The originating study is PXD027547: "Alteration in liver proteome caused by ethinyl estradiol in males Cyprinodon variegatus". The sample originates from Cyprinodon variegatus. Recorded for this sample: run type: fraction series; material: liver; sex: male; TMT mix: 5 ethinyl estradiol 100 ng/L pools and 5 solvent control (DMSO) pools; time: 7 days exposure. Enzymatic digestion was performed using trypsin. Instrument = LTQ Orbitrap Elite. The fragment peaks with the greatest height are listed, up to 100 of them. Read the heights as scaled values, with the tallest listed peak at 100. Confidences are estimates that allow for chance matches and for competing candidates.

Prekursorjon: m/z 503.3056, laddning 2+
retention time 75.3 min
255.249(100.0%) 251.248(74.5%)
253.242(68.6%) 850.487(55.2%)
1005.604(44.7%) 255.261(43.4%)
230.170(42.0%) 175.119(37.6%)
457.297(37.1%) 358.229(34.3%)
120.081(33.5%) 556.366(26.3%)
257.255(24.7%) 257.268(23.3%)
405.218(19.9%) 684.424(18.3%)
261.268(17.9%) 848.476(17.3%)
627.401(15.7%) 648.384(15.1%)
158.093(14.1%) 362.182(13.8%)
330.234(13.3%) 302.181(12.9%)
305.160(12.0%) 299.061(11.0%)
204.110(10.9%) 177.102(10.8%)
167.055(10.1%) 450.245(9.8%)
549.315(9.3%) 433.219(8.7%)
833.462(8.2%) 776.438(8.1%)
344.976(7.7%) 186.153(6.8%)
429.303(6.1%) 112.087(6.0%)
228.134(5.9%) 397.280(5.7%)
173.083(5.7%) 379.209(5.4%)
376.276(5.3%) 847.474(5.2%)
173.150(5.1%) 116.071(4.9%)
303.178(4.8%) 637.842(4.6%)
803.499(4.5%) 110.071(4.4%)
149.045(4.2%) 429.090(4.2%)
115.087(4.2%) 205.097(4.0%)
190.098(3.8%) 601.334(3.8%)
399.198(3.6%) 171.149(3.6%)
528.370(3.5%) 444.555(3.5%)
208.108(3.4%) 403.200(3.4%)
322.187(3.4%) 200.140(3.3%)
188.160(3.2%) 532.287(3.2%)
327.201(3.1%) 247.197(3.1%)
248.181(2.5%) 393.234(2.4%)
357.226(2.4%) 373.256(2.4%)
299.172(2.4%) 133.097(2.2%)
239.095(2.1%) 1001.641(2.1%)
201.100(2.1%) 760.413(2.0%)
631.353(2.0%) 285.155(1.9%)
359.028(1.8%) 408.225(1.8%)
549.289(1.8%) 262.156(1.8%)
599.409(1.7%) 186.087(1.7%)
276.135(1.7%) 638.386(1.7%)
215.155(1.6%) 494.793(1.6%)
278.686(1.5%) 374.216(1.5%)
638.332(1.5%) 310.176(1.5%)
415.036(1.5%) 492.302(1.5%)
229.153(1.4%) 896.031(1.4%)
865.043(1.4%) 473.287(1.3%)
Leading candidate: (+229.16)-QVVAGFR
Confidence: very high
PTMs: a TMT 6/10/11-plex tag on the N-terminus
Calculated mass: 1004.5970 Da
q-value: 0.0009
From protein: Kininogen-1-like (A0A3Q2GHY2)
Position in protein: 193-199
Organism: Cyprinodon variegatus
Measured neutral mass: 1004.597 Da
Order taken from the database: none
Peak assignments: 112.087 [imm. R-NH3], 120.081 [imm. F], 158.093 [y1-NH3], 175.119 [y1], 228.134 [int. VAG], 230.170 [intact tag], 276.135 [int. AGF], 305.160 [y2-NH3], 322.187 [y2], 327.201 [int. VVAG], 330.234 [a1], 358.229 [b1], 362.182 [y3-NH3], 379.209 [y3], 429.303 [a2], 433.219 [y4-NH3], 450.245 [y4], 457.297 [b2], 494.793 [precursor-NH3^2], 528.370 [a3], 532.287 [y5-NH3], 549.315 [y5], 556.366 [b3], 599.409 [a4], 627.401 [b4], 631.353 [y6-NH3], 648.384 [y6], 684.424 [b5], 1005.604 [precursor]